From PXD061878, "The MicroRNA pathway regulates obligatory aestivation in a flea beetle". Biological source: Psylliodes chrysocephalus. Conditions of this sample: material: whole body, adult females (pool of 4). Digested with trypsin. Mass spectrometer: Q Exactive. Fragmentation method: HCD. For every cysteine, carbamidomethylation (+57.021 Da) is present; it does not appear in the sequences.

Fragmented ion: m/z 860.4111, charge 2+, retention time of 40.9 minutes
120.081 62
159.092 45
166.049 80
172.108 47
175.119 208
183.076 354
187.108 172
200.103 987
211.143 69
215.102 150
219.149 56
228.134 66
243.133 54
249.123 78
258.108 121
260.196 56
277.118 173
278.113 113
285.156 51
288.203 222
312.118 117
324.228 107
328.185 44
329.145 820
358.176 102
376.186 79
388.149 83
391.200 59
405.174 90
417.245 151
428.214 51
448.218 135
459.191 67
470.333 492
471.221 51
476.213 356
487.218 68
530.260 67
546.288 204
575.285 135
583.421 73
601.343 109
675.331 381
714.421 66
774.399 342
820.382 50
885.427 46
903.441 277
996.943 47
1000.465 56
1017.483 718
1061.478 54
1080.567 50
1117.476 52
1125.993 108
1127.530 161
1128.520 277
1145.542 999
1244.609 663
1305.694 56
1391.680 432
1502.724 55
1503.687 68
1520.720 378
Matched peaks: 175.12 y1 +R, 288.20 y2 +I, 417.25 y3 +E, 546.29 y4 +E, 675.33 y5 +E, 774.40 y6 +V, 903.44 y7 +E, 1017.48 y8 +N, 1145.54 y9 +Q, 1244.61 y10 +V, 1391.68 y11 +F, 1520.72 y12 +E, 200.10 b2 +AQ, 329.15 b3 +E, 476.21 b4 +F, 575.29 b5 +V, 885.43 y7-H2O, 1000.47 y8-NH3, 1127.53 y9-H2O, 1128.52 y9-NH3, 1502.72 y12-H2O, 1503.69 y12-NH3, 183.08 b2-NH3, 312.12 b3-NH3, 459.19 b4-NH3, 172.11 a2, 448.22 a4, 228.13 int VQ, 243.13 int EI, 249.12 int EF-CO, 258.11 int QE, 277.12 int EF, 358.18 int EFV-H2O, 376.19 int EFV, 405.17 int QEF, 471.22 int VQNE, 120.08 Imm-F
Best match: AQEFVQNEVEEEIR [99%]
Formula: C73H114N20O28
Monoisotopic mass: 1718.8111 Da
Error: -2.0 ppm
Intensity explained: 80%
Bonds covered: 12 of 13
Source protein: Titin (PSYICH_LOCUS13344, A0A9P0D1M7)
Residues: 4330-4343